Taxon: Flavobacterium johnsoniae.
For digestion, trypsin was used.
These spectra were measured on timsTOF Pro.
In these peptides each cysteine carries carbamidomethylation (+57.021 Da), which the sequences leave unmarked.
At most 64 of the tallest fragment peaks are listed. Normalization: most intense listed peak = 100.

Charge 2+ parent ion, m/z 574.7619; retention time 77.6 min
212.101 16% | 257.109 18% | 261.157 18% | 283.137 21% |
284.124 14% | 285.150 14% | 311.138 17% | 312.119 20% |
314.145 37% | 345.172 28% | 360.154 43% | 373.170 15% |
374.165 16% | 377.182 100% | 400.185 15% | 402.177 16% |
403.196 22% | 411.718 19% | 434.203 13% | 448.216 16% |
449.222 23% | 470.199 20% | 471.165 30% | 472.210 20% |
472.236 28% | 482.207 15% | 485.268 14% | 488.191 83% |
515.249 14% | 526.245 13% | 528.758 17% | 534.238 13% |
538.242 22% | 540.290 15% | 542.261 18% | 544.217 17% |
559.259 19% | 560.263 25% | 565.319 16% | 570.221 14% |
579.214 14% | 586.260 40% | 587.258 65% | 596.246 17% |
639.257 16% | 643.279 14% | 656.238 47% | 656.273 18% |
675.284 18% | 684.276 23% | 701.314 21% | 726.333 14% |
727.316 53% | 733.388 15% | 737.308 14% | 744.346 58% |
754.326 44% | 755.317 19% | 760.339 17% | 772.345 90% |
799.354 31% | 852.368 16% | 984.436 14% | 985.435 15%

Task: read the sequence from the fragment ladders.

Converting the precursor at m/z 574.7619 (2+) to neutral mass gives 1147.509 Da.

b-ion ladder, read starting at the N-terminus, from a single proton (1.007):
b2 373.170: +372.163 = tentatively W + W
b3 488.191: +115.021 = D
b4 587.258: +99.067 = V
b5 701.314: +114.056 = N
b6 772.345: +71.031 = A
Between the last b ion and the whole peptide (MH+ - H2O): 358.16 = a stretch of undetermined residues

Combined: [372.163 Da]DVNA[358.16 Da]. These steps give only the mass of each gap.

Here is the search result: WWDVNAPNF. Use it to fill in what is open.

The gap of 372.163 is WW, calculated 372.159.
The gap of 358.16 is PNF, calculated 358.164.
Peptide mass: 1147.509 Da (calculated).

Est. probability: 98%
Peak labels: 377.18 [y_3]; 448.22 [y_4]; 373.17 [b_2]; 488.19 [b_3]; 587.26 [b_4]; 701.31 [b_5]; 772.35 [b_6]; 360.15 [y_3-NH3]; 684.28 [b_5-NH3]; 754.33 [b_6-H2O]; 755.32 [b_6-NH3]; 852.37 [b_7-NH3]; 345.17 [a_2]; 744.35 [a_6]; 400.19 [internal DVNA]